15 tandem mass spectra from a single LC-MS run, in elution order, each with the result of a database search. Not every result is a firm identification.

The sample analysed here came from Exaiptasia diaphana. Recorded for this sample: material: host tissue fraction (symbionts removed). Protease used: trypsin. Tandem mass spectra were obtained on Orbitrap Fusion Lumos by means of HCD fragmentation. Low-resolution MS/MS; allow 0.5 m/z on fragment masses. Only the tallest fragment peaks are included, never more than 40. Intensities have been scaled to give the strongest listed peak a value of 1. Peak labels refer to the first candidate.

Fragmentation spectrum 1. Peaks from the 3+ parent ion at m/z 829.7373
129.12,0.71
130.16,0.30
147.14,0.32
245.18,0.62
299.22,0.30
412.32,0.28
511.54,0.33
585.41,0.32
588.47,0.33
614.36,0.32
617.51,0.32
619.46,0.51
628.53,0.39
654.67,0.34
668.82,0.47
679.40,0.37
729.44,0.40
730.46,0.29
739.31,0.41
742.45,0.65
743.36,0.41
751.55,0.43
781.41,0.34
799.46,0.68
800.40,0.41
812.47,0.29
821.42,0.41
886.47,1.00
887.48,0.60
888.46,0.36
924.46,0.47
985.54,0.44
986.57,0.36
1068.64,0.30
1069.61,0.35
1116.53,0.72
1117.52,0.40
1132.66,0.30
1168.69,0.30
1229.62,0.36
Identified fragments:
- 147.14: y(1)
- 588.47: y(6)
- 742.45: y(8)
- 799.46: y(9)
- 886.47: y(10)
- 985.54: y(11)
- 1132.66: y(12)
- 679.40: b(6)
- 924.46: b(9)
- 511.54: b(10)^2
- 1168.69: b(11)
- 628.53: b(12)^2
- 751.55: b(14)^2
- 129.12: y(1)-H2O
- 743.36: y(8) isotope
- 800.40: y(9) isotope
- 887.48: y(10) isotope
Top candidate: KEGQHVTGSPFSVM[Oxidation]VSGPGPADASK with an M+1 precursor
Probability correct: 0.99
Protein: Calponin-homology (CH) domain-containing protein (A0A913WYH0)

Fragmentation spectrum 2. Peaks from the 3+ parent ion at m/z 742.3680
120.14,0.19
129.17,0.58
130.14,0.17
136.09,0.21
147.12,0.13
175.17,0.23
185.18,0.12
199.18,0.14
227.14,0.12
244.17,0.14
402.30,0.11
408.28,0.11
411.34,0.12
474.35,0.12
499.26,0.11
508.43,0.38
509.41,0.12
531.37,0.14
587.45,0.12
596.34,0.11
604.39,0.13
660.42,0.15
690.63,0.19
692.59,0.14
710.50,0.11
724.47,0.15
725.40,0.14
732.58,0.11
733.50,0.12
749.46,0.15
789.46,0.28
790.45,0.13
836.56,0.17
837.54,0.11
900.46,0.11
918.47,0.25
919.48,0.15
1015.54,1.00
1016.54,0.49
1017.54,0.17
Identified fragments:
- 175.17: y(1)
- 402.30: y(3)
- 531.37: y(4)
- 660.42: y(5)
- 789.46: y(6)
- 918.47: y(7)
- 1015.54: y(8)
- 508.43: y(8)^2
- 604.39: b(5)
- 732.58: b(6)
- 900.46: y(7)-H2O
- 474.35: b(4)-NH3
- 587.45: b(5)-NH3
- 596.34: b(10)-H2O^2
- 120.14: imm(F)
- 790.45: y(6) isotope
- 919.48: y(7) isotope
- 1016.54: y(8) isotope
Top candidate: KTFNIKNDFTPEEEEQVR with an M+1 precursor
Probability correct: 0.99
Protein: S-phase kinase-associated protein 1 (A0A913XG12)

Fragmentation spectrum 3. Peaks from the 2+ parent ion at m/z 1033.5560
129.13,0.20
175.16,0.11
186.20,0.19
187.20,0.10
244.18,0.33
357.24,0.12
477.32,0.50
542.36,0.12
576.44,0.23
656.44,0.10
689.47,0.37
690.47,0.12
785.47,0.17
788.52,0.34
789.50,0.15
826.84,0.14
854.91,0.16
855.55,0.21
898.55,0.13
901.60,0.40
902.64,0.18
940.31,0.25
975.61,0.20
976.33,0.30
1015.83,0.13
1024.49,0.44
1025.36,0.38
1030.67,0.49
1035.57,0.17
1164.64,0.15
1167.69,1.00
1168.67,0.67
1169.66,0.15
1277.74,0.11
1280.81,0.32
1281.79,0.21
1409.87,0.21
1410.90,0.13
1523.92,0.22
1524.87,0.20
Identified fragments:
- 175.16: y(1)
- 477.32: y(5)
- 576.44: y(6)
- 689.47: y(7)
- 788.52: y(8)
- 901.60: y(9)
- 1030.67: y(10)
- 1167.69: y(11)
- 1280.81: y(12)
- 1409.87: y(13)
- 1523.92: y(14)
- 826.84: y(15)^2
- 854.91: y(16)^2
- 940.31: y(18)^2
- 975.61: y(19)^2
- 244.18: b(3)
- 357.24: b(4)
- 542.36: b(6)
- 656.44: b(7)
- 785.47: b(8)
- 898.55: b(9)
- 1035.57: b(10)
- 1164.64: b(11)
- 1277.74: b(12)
- 1024.49: p-H2O^2
- 690.47: y(7) isotope
- 789.50: y(8) isotope
- 902.64: y(9) isotope
- 1168.67: y(11) isotope
- 1281.79: y(12) isotope
- 1410.90: y(13) isotope
- 1524.87: y(14) isotope
Top candidate: DAGLGKNEIHEIVLVGGSTR with an M+1 precursor
Probability correct: 0.99
Protein: Heat shock protein 70 (A0A913Y9W6)

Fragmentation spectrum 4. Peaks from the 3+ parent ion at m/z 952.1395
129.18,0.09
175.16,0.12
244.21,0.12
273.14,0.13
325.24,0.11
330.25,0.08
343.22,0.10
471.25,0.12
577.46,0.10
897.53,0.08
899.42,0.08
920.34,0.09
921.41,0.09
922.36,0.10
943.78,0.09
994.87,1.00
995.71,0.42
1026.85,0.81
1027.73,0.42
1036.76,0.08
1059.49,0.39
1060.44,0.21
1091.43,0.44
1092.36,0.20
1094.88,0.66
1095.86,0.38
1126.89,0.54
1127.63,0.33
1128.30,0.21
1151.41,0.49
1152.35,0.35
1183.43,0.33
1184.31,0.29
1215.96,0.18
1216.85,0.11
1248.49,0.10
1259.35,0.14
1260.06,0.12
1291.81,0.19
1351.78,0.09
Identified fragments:
- 175.16: y(1)
- 577.46: y(5)
- 921.41: y(16)^2
- 1026.85: y(18)^2
- 1091.43: y(19)^2
- 1126.89: y(20)^2
- 1183.43: y(21)^2
- 273.14: b(3)
- 899.42: b(9)
- 343.22: b(4)-NH3
- 471.25: b(5)-H2O
Top candidate: SGQSELAEPIAIRPTSETVM[Oxidation]YPAYAR with an M+1 precursor
Probability correct: 0.90
Protein: Bifunctional glutamate/proline--tRNA ligase (A0A913YA95)

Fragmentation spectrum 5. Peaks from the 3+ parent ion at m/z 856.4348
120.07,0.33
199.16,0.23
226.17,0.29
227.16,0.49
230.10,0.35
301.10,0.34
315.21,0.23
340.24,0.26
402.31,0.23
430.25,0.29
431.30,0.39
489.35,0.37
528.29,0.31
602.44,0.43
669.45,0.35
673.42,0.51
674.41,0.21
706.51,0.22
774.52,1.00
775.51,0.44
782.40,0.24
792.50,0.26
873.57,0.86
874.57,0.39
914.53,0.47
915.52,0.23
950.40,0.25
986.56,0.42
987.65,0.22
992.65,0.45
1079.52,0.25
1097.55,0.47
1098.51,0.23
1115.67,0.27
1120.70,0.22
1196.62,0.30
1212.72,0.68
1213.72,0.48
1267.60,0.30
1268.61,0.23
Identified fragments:
- 402.31: y(4)
- 489.35: y(5)
- 602.44: y(6)
- 673.42: y(7)
- 774.52: y(8)
- 873.57: y(9)
- 986.56: y(10)
- 1115.67: y(11)
- 1212.72: y(12)
- 230.10: b(2)
- 301.10: b(3)
- 950.40: b(9)
- 1097.55: b(10)
- 1267.60: b(12)
- 1079.52: b(10)-H2O
- 1196.62: b(24)^2 or b(11)
- 120.07: imm(F)
- 674.41: y(7) isotope
- 775.51: y(8) isotope
- 874.57: y(9) isotope
- 987.65: y(10) isotope
- 1098.51: b(10) isotope
- 1213.72: y(12) isotope
- 1268.61: b(12) isotope
Top candidate: NDANPETHAFVASPEIVTALSIGGR with an M+1 precursor
Probability correct: 0.99
Protein: Aconitate hydratase, mitochondrial (A0A913X5C2)

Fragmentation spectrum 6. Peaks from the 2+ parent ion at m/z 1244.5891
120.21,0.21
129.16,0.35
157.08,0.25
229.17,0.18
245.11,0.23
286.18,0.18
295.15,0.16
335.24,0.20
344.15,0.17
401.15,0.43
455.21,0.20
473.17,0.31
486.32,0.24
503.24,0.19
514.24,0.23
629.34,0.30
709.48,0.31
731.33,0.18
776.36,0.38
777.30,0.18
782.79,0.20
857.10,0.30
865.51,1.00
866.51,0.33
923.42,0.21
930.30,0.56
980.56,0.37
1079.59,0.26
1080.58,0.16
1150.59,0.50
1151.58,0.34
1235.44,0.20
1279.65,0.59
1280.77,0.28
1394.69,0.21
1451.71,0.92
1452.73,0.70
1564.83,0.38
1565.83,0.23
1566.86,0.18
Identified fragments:
- 335.24: y(3)
- 709.48: y(6)
- 865.51: y(7)
- 980.56: y(8)
- 1079.59: y(9)
- 1150.59: y(10)
- 1279.65: y(11)
- 1394.69: y(12)
- 1451.71: y(13)
- 1564.83: y(14)
- 782.79: y(14)^2
- 930.30: y(16)^2
- 157.08: b(2)
- 286.18: b(3)
- 401.15: b(4)
- 514.24: b(5)
- 629.34: b(6)
- 776.36: b(7)
- 923.42: b(8)
- 129.16: a(2)
- 486.32: a(5)
- 1235.44: p-H2O^2
- 120.21: imm(F)
- 777.30: b(7) isotope
- 866.51: y(7) isotope
- 1080.58: y(9) isotope
- 1151.58: y(10) isotope
- 1280.77: y(11) isotope
- 1452.73: y(13) isotope
- 1565.83: y(14) isotope
Top candidate: GVEDLDFFIGDEAVDRPNYSTK with an M+1 precursor
Probability correct: 0.99
Protein: Actin-related protein 3 (A0A913XSP6)

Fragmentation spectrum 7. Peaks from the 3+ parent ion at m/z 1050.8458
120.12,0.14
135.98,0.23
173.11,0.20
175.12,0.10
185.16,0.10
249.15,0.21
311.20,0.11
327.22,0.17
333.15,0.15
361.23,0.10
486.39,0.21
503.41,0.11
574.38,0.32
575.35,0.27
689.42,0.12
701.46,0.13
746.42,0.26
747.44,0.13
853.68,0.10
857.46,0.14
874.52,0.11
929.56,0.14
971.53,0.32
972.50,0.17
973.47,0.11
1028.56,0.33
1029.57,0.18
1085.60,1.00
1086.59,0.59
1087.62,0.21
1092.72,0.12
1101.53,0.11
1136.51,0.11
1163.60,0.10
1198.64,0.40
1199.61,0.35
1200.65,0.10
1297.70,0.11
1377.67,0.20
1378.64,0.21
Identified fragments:
- 175.12: y(1)
- 333.15: y(3)
- 503.41: y(5)
- 574.38: y(6)
- 689.42: y(7)
- 746.42: y(8)
- 874.52: y(9)
- 971.53: y(10)
- 1028.56: y(11)
- 1085.60: y(12)
- 1198.64: y(13)
- 1297.70: y(14)
- 1136.51: b(9)
- 1377.67: b(11)
- 853.68: b(15)^2
- 857.46: y(9)-NH3
- 249.15: a(2)
- 486.39: y(10)^2 or y(5)-NH3
- 120.12: imm(F)
- 747.44: y(8) isotope
- 972.50: y(10) isotope
- 1029.57: y(11) isotope
- 1086.59: y(12) isotope
- 1199.61: y(13) isotope
- 1378.64: b(11) isotope
Top candidate: YLDEDTVYHLQPSGSFVIGGPQGDAGLTGR with an M+1 precursor
Probability correct: 0.99
Protein: methionine adenosyltransferase (A0A913XAI4)

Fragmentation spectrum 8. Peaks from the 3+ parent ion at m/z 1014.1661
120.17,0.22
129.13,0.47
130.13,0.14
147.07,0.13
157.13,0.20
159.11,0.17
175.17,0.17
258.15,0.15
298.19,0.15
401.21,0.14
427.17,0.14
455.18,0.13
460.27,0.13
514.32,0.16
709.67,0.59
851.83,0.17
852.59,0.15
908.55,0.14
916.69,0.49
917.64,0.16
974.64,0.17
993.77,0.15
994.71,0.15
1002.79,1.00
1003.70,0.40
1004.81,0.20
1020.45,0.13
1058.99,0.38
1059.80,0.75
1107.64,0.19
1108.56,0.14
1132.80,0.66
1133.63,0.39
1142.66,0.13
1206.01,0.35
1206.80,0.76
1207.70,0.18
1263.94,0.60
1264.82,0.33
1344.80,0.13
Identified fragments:
- 175.17: y(1)
- 709.67: y(11)^2
- 851.83: y(14)^2
- 916.69: y(15)^2
- 1002.79: y(17)^2
- 1058.99: y(18)^2
- 1132.80: y(19)^2
- 1206.01: y(20)^2
- 1263.94: y(21)^2
- 157.13: b(2)
- 401.21: b(4)
- 514.32: b(5)
- 993.77: y(17)-H2O^2
- 129.13: a(2)
- 258.15: a(3)
- 120.17: imm(F)
- 159.11: imm(W)
Top candidate: GVEDLDFFIGDEAVDRPNYSTKWPIR with an M+1 precursor
Probability correct: 0.90
Protein: Actin-related protein 3 (A0A913XSP6)

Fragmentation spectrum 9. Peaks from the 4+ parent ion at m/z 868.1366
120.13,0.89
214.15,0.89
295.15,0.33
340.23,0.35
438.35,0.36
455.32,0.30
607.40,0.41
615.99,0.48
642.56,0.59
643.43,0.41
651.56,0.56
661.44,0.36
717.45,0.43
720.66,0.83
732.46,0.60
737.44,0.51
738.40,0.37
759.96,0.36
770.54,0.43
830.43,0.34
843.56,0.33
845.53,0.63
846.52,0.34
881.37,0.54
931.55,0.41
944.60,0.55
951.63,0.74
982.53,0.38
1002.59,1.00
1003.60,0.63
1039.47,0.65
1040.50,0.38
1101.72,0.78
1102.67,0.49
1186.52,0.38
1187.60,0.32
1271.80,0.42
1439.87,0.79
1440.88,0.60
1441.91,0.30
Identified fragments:
- 737.44: y(6)
- 881.37: y(8)
- 982.53: y(9)
- 1039.47: y(10)
- 1186.52: y(11)
- 615.99: b(11)^2
- 651.56: b(12)^2
- 120.13: imm(F)
- 1040.50: y(10) isotope
- 1187.60: y(11) isotope
Top candidate: QTFTGHESDINAVAFFPNSFAFGTGSDDATC[Carbamidomethyl]R with an M+2 precursor
Probability correct: 0.90
Protein: Uncharacterized protein (A0A913XUB9)

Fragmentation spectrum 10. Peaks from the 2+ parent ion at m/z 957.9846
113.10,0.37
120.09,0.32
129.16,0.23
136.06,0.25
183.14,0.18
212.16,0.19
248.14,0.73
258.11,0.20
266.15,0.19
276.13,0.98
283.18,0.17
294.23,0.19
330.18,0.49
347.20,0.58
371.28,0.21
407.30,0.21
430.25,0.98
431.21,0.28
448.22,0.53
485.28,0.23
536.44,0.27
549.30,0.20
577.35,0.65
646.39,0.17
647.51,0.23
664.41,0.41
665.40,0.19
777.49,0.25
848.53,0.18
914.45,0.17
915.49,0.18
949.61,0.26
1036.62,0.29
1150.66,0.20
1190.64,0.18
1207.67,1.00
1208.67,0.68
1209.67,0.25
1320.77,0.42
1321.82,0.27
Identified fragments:
- 294.23: y(2)
- 407.30: y(3)
- 536.44: y(4)
- 664.41: y(5)
- 777.49: y(6)
- 848.53: y(7)
- 949.61: y(8)
- 1036.62: y(9)
- 1150.66: y(10)
- 1207.67: y(11)
- 1320.77: y(12)
- 276.13: b(2)
- 347.20: b(3)
- 448.22: b(4)
- 129.16: y(1)-H2O
- 646.39: y(5)-H2O
- 1190.64: y(11)-NH3
- 258.11: b(2)-H2O
- 430.25: b(4)-H2O
- 577.35: b(5)-H2O
- 248.14: a(2)
- 120.09: imm(F)
- 431.21: b(4)-H2O isotope
- 665.40: y(5) isotope
- 1208.67: y(11) isotope
- 1321.82: y(12) isotope
Top candidate: [Carbamidomethyl]-M[Oxidation]AATFIGNSTAIQELFK
Probability correct: 0.70

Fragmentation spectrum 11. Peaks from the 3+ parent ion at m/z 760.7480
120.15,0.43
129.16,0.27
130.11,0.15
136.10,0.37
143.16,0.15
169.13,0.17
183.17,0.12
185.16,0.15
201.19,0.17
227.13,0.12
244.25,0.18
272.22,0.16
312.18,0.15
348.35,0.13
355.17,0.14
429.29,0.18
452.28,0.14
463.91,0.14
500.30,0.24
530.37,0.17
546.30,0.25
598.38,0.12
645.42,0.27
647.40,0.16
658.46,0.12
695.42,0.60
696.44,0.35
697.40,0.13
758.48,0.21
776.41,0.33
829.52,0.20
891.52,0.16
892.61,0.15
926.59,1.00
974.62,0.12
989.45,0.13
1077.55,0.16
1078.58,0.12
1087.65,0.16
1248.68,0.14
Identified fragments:
- 244.25: y(2)
- 598.38: y(5)
- 695.42: y(6)
- 348.35: y(6)^2
- 452.28: b(8)^2
- 974.62: b(9)
- 1087.65: b(10)
- 129.16: y(1)-H2O
- 227.13: y(2)-NH3
- 355.17: y(3)-NH3
- 143.16: a(2)
- 120.15: imm(F)
- 696.44: y(6) isotope
Top candidate: GLKNVFDEAILAALEPPEQPK with an M+1 precursor
Probability correct: 0.90
Protein: Cell division control protein 42 homolog (A0A913Y9T7)

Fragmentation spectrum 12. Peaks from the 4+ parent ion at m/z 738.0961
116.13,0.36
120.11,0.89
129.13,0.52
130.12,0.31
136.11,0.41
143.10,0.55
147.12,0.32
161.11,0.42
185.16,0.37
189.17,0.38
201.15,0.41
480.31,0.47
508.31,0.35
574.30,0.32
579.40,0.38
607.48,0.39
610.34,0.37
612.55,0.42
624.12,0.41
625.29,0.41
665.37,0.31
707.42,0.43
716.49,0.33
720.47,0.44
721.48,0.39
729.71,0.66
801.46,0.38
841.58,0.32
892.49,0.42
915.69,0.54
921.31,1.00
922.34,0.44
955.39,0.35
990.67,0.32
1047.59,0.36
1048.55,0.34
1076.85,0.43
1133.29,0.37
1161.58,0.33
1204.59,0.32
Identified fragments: -
Top candidate: no peptide assigned

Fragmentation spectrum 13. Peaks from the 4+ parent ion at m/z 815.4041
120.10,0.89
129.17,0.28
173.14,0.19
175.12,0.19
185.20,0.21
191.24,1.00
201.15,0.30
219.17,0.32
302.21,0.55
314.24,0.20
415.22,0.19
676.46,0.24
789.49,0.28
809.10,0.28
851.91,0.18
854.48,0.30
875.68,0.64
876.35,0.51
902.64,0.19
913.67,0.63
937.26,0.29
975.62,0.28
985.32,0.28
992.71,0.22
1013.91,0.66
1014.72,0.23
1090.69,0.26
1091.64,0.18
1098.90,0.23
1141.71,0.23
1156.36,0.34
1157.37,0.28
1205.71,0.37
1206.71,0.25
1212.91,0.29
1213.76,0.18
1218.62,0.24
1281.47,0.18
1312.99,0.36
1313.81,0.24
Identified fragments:
- 175.12: y(1)
- 676.46: y(5)
- 789.49: y(6)
- 902.64: y(7)
- 1090.69: y(9)
- 1205.71: y(10)
- 1098.90: y(18)^2
- 1156.36: y(19)^2
- 1312.99: y(22)^2
- 913.67: y(23)^3
- 937.26: y(24)^3
- 975.62: y(25)^3
- 1013.91: y(26)^3
- 219.17: b(2)
- 191.24: a(2)
- 201.15: b(2)-H2O or y(3)^2
- 120.10: imm(F)
- 1091.64: y(9) isotope
- 1206.71: y(10) isotope
Top candidate: AFDDAIAELDNLKDDN[Deamidated]YKDSTLIM[Oxidation]QLLR with an M+1 precursor
Probability correct: 0.50
Runners-up: AFDDAIAELDN[Deamidated]LKDDNYKDSTLIM[Oxidation]QLLR with an M+1 precursor (0.40)
Protein: 14-3-3 domain-containing protein (A0A913Y920)

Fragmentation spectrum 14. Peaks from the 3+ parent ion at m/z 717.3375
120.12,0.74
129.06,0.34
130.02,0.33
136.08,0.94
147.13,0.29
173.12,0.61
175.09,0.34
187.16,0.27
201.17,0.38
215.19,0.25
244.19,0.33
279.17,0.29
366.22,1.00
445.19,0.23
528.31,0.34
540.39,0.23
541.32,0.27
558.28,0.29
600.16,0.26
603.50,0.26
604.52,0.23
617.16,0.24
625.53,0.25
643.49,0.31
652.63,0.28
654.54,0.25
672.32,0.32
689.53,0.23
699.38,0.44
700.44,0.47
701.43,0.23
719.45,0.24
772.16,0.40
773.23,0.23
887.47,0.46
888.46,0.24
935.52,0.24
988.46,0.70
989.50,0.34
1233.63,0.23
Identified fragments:
- 147.13: y(1)
- 528.31: y(4)
- 643.49: y(5)
- 887.47: y(7)
- 988.46: y(8)
- 445.19: b(5)
- 558.28: b(6)
- 689.53: b(13)^2
- 129.06: y(1)-H2O
- 541.32: b(6)-NH3
- 175.09: a(2)
- 120.12: imm(F)
- 136.08: imm(Y)
- 989.50: y(8) isotope
Top candidate: DSNGAILVYDITDEDSFFK with an M+1 precursor
Probability correct: 0.99
Protein: Ras-related protein Rab-21 (A0A913XE40)

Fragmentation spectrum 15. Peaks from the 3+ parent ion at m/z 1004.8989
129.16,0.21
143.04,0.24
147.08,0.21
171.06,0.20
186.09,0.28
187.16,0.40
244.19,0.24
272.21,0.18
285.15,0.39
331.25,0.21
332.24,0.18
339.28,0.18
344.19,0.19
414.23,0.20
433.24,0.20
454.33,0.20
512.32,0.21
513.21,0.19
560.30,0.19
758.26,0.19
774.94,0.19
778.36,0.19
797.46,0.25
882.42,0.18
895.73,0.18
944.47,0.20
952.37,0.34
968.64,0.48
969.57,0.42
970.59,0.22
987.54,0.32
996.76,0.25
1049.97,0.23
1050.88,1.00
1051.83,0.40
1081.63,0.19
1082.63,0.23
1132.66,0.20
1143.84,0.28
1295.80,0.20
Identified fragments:
- 147.08: y(1)
- 244.19: y(2)
- 331.25: y(3)
- 968.64: y(9)
- 1081.63: y(10)
- 1295.80: y(12)
- 895.73: y(18)^2
- 952.37: y(19)^2
- 1049.97: y(21)^2
- 171.06: b(2)
- 285.15: b(3)
- 129.16: y(1)-H2O
- 797.46: b(8)-NH3
- 143.04: a(2) or b(3)^2
Top candidate: GLNVDEVSVPVIGGHSGVTILPLLSQVSPK with an M+1 precursor
Probability correct: 0.90
Protein: Malate dehydrogenase (A0A913X2K8)